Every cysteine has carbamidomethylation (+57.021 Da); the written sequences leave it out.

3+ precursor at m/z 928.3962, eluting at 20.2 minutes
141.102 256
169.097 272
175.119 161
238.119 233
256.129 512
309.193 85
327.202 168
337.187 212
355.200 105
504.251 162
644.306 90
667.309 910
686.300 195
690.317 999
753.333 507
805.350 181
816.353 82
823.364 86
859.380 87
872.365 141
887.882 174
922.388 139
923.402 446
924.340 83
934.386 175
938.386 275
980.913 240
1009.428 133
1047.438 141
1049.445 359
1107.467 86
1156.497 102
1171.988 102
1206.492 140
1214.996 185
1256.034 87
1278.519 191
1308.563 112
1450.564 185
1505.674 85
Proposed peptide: PASVSEN(+0.98)HDAGPDGDKRDEDGESGGQR
Posterior probability: 0.99
Runners-up: none in contention
Mods: deamidation on N7
Error: +0.2 ppm
Taxon: Homo sapiens
Assigned peaks:
- 141.10: a2+
- 169.10: b2+
- 175.12: y1+
- 238.12: b3-H2O+
- 256.13: b3+
- 327.20: a4+
- 337.19: b4-H2O+
- 355.20: b4+
- 504.25: y5+
- 667.31: y12++
- 686.30: b7+
- 690.32: y7+
- 753.33: y14++
- 805.35: y8+
- 823.36: b8+
- 859.38: y16++
- 872.37: y25+++
- 887.88: y17++
- 922.39: precursor-H2O+++
- 923.40: y18++
- 934.39: y9+
- 938.39: b9+
- 980.91: y19++
- 1009.43: b10+
- 1047.44: b20++
- 1049.45: y20++
- 1206.49: y23-NH3++
- 1215.00: y23++
- 1278.52: b13+
- 1450.56: b15+
- 1505.67: y14+

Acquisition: The sample was taken from Homo sapiens. Conditions of this sample: clinical group: histologically normal; time: adult; material: frontal cortex; extract: basic reversed-phase peptide fractionation; method: basic reversed-phase fractionation, LTQ Orbitrap Elite; fraction: 08. The proteins were cleaved with trypsin. Fragmentation was carried out by HCD.